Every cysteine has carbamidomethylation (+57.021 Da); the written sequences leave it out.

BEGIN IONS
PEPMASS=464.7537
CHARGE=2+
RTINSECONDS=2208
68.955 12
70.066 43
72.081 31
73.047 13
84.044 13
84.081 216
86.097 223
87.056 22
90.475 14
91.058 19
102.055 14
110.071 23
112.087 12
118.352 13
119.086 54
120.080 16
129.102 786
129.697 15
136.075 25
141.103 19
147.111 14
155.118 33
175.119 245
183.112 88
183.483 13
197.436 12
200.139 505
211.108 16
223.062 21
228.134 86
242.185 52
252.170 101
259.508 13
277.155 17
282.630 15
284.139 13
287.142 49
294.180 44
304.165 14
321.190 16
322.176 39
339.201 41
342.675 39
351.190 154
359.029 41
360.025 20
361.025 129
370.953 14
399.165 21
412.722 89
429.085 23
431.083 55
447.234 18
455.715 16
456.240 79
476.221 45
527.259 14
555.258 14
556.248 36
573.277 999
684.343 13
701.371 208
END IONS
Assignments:
70.066 → immonium P
84.081 → immonium K-NH3
86.097 → immonium L/I
87.056 → a1
112.087 → immonium R-NH3
175.119 → y1
200.139 → a2
211.108 → b2-NH3
228.134 → b2
242.185 → int(LK)
284.139 → int(PW)
287.142 → y4^2
339.201 → b3-NH3
342.675 → y5-NH3^2
351.190 → y5^2
399.165 → int(PWD)
456.240 → precursor-NH3^2
476.221 → y3
527.259 → int(KPWD)
556.248 → y4-NH3
573.277 → y4
684.343 → y5-NH3
701.371 → y5
Call: NLKPWDR
Posterior probability: 0.98
Modifications: none | Elemental formula: C42H65N13O11 | Theoretical neutral mass: 927.4926 Da | Bond coverage: 4 of 6 | Species: Bacillus atrophaeus | Residues the ladder does not order: N1-L2, W5-D6

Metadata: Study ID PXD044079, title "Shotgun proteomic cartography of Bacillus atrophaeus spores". Sample: Bacillus atrophaeus ATCC 9372. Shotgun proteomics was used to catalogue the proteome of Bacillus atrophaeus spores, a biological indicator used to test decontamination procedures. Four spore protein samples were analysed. The sample: strain: ATCC 9372; material: spores; extract: SDS-PAGE single band, trypsin digest. The peptides come from proteins digested with trypsin. Instrument: Q Exactive HF.